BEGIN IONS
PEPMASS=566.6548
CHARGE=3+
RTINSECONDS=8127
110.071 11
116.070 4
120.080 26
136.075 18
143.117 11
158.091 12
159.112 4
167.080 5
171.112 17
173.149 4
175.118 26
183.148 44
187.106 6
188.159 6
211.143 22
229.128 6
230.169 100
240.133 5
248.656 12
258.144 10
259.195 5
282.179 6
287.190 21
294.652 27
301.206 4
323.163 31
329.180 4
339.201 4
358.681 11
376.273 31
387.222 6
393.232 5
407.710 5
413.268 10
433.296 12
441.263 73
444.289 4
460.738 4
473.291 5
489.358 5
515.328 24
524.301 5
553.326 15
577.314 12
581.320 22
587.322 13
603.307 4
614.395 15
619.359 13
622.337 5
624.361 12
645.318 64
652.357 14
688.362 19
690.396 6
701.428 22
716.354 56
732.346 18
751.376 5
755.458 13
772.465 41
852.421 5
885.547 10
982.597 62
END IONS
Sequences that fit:
* (tmt)-GPGM(ox)GAPLASVAVVAR	almost certain, 99%
PTMs: a TMT 6/10/11-plex tag on the N-terminus and oxidation on M4
Formula: C71[13C]4H129N20[15N]O21S
Monoisotopic mass: 1696.9497 Da
Explained intensity: 68%
Precursor neutral mass: 1696.943 Da
Fragment assignments: internal-VA-28 143.117; y1-17 158.091; internal-SV-28 159.112; internal-VA 171.112; y1 175.118; internal-PL-28 183.148; internal-SV 187.106; internal-PL 211.143; y2-17 229.128; intact tag 230.169; internal-ASV-18 240.133; internal-ASV 258.144; a1 259.195; internal-APL 282.179; b1 287.190; internal-ASVA 329.180; internal-GAPL 339.201; a3 413.268; b3 441.263; y4 444.289; y5 515.328; b4-64 524.301; b5-64 581.320; y6 614.395; b5 645.318; b6-64 652.357; a6 688.362; y7 701.428; b6 716.354; y8 772.465; y9 885.547; y10 982.597
Likely interfering peptide: (tmt)-YTQETIEEAVER (3+, m/z 566.29): y5 603.307; b3 622.337; y6 732.346; b4 751.376; b5 852.421

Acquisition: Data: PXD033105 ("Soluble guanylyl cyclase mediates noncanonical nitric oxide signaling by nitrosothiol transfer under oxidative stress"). The study covers Mus musculus and Rattus norvegicus. enzyme=trypsin. Which instrument? Q Exactive HF.